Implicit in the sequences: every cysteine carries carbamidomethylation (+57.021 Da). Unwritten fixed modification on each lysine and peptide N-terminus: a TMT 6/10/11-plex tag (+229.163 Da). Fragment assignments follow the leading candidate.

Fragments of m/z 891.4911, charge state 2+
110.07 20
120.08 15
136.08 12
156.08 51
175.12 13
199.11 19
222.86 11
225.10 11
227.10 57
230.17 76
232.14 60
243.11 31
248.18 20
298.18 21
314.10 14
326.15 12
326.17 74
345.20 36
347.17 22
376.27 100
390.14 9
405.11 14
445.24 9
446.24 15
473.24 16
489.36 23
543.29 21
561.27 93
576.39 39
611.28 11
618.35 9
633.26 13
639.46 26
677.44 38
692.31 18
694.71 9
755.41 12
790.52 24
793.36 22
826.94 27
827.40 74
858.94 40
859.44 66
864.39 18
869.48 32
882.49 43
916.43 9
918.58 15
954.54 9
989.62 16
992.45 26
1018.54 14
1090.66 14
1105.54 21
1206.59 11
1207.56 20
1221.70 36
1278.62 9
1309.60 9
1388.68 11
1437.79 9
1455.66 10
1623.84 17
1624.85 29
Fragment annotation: 376.27 = y1 | 489.36 = y2 | 576.39 = y3 | 677.44 = y4 | 790.52 = y5 | 918.58 = y6 | 989.62 = y7 | 1090.66 = y8 | 1221.70 = y9 | 1437.79 = y11 | 345.20 = b1 | 446.24 = b2 | 561.27 = b3 | 692.31 = b4 | 793.36 = b5 | 864.39 = b6 | 992.45 = b7 | 1105.54 = b8 | 1206.59 = b9 | 1388.68 = b11-H2O | 882.49 = prec-H2O++ | 230.17 = intact tag
Peptide: DTDMTAQLTSIK
Probability correct: 99%
Modifications: only the fixed ones; Theoretical neutral mass: 1780.9646 Da; Mass error: +1.7 ppm; Bonds covered: 11 of 11; Residues whose order the peaks leave open: none

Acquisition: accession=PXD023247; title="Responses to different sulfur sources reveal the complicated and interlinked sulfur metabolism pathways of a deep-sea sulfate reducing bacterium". The sample was taken from Oceanidesulfovibrio marinus. Sample conditions: run type: fraction series; strain: CS1; material: cells. Digest: trypsin. MS/MS on Q Exactive Plus, fragmentation by HCD.